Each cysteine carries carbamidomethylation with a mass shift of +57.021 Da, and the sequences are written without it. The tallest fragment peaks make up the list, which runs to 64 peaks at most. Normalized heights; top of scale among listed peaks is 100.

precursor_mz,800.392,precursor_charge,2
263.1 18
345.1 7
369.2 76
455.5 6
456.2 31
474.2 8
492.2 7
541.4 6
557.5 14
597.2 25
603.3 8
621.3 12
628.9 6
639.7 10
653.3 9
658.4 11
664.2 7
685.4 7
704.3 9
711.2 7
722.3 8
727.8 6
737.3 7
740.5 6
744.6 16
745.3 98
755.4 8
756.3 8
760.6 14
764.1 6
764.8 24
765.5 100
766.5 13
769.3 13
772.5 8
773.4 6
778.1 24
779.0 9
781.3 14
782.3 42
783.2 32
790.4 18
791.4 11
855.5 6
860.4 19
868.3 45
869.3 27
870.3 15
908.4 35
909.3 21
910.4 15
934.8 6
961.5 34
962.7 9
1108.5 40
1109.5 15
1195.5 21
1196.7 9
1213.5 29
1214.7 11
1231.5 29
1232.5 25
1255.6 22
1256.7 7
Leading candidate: TTAAFFTDSTTSPPR
Probability correct: 0.99
Lower-ranked matches: none found
PTMs: none; Explained intensity: 42%; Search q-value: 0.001; Protein match: Sema domain-containing protein (GIV87, Q5GAC9); Location: 311-325
Labelled peaks:
345.1	b4
369.2	y3
456.2	y4
474.2	b5-H2O
492.2	b5
621.3	b6-H2O
658.4	y6
722.3	b7-H2O
740.5	b7
745.3	y7
855.5	b8
860.4	y8
961.5	y9
962.7	y9 M+1
1108.5	y10
1109.5	y10 M+1
1213.5	b12-H2O
1214.7	b12-H2O M+1
1231.5	b12
1232.5	b12 M+1
1255.6	y11
1256.7	y11 M+1

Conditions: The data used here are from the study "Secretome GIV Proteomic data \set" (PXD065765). The specimen is from Grouper iridovirus. Sample conditions: strain: grouper kidney (GK) cell line; material: culture supernatant (secretome); treatment: Grouper iridovirus infection; dose: MOI 0.1; time: 24 hours post infection; extract: 0.1 µm filtered, 3 kDa concentrated supernatant proteins. The proteins were cleaved with trypsin. These are CID spectra acquired on LTQ Orbitrap Velos. Fragments were measured at unit resolution, so match them within 0.5 m/z.